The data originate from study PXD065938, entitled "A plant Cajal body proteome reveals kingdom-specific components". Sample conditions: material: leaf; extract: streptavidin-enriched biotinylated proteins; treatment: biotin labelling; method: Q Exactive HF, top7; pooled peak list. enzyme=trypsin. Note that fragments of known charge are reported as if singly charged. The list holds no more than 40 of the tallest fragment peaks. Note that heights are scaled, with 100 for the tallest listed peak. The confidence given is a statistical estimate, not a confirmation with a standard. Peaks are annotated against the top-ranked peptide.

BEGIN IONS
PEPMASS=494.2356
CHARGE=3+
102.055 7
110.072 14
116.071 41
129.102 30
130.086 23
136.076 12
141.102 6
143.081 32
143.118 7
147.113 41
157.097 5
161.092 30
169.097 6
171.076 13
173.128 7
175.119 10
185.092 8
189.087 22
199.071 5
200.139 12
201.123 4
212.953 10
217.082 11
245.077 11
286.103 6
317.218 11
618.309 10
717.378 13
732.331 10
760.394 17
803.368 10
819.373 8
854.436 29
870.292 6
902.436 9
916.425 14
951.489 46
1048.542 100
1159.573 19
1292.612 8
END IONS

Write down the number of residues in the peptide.
Residue count: 14.

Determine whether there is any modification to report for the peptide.
No, none.

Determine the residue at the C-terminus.
Lysine [K].

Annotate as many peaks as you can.
102.055 imm E, 110.072 imm H, 129.102 y1-H2O, 130.086 y1-NH3, 147.113 y1, 161.092 a2, 171.076 b2-H2O, 189.087 b2, 199.071 internal TD-H2O, 217.082 internal TD, 245.077 internal DE, 286.103 b3-H2O, 317.218 y3, 618.309 y6, 717.378 y7, 854.436 y8, 951.489 y9, 1048.542 y10, 1159.573 y11-H2O, 1292.612 y12

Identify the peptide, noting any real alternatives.
STDEPPHVEGDAVK (0.99)

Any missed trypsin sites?
Zero missed sites.

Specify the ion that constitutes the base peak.
m/z 1048.542 is due to y10, that is, the last 10 residues (PPHVEGDAVK), charge 1+.

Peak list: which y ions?
y1, y3, y6, y7, y8, y9, y10 and y12.